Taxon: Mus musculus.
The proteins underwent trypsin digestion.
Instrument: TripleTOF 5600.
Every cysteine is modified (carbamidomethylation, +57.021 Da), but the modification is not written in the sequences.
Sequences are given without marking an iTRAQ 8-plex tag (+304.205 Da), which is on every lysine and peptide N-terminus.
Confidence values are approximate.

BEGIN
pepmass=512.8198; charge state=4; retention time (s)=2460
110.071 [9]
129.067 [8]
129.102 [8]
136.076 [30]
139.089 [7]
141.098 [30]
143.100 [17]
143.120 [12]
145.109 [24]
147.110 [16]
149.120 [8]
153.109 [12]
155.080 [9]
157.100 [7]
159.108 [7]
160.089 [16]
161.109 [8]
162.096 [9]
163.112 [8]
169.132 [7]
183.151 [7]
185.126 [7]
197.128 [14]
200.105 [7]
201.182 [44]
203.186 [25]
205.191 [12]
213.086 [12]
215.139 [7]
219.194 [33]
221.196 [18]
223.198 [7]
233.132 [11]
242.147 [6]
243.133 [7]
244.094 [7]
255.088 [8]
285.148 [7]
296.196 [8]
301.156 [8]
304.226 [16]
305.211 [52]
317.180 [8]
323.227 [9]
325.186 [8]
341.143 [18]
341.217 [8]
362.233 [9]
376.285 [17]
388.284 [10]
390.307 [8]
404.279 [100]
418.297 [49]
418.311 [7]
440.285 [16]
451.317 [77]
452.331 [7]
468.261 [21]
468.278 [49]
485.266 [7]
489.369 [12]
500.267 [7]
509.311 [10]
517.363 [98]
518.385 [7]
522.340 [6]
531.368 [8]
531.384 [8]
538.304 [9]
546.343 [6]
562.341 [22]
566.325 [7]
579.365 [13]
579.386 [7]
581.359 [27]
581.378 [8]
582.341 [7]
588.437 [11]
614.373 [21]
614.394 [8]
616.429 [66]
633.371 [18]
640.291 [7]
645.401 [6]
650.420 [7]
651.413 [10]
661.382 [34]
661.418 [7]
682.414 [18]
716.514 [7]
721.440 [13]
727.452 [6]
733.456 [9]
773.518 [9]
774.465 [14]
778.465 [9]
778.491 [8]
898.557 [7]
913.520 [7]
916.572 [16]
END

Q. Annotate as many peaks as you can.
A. [(242.147, "internal-GIA"), (305.211, "intact tag"), (376.285, "a1"), (404.279, "b1"), (451.317, "y1"), (489.369, "a2"), (517.363, "b2"), (562.341, "y2-NH3"), (579.386, "y2"), (588.437, "a3"), (616.429, "b3"), (650.420, "y3"), (721.440, "y4"), (778.465, "y5"), (898.557, "b7-H2O"), (916.572, "b7")]

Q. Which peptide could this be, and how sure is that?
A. VLVVGSGIAGLGAAQK
Conf.: very strong, 99%

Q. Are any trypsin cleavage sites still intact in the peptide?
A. None present.

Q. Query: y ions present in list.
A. y1, y2, y3, y4 and y5.

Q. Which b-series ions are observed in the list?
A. b1, b2, b3 and b7.